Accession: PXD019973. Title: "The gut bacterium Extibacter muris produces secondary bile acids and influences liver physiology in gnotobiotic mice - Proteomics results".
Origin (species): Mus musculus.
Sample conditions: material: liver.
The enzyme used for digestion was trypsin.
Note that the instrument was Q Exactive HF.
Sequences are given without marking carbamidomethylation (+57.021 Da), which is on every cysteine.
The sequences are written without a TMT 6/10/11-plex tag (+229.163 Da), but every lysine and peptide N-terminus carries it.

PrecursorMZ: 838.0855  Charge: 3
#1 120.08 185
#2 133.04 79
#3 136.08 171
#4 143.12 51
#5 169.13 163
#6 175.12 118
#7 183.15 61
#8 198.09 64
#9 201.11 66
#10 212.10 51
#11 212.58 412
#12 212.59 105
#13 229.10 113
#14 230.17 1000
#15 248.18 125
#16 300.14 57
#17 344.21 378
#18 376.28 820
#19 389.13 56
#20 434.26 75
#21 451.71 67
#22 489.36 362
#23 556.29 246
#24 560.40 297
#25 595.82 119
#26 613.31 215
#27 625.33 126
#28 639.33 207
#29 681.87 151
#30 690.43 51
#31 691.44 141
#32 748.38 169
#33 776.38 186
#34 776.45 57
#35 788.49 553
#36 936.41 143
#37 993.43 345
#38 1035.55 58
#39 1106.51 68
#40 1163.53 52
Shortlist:
* NPDGYCGLGGTGVSCPMAIK, probability 0.99
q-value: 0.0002
Protein: Mitochondrial peptide methionine sulfoxide reductase (Msra, Q9D6Y7)
Protein positions: 213-232
Species: Mus musculus
Fragment assignments: immonium C(cam) at 133.04, immonium Y at 136.08, PM-CO internal at 201.11, PM internal at 229.10, cleaved tag at 230.17, PMA internal at 300.14, b1 at 344.21, y1 at 376.28, CPM internal at 389.13, y2 at 489.36, b3 at 556.29, y3 at 560.40, b4 at 613.31, y4 at 691.44, a5 at 748.38, b5 at 776.38, y5 at 788.49, b6 at 936.41, b7 at 993.43, y7 at 1035.55, b8 at 1106.51, b9 at 1163.53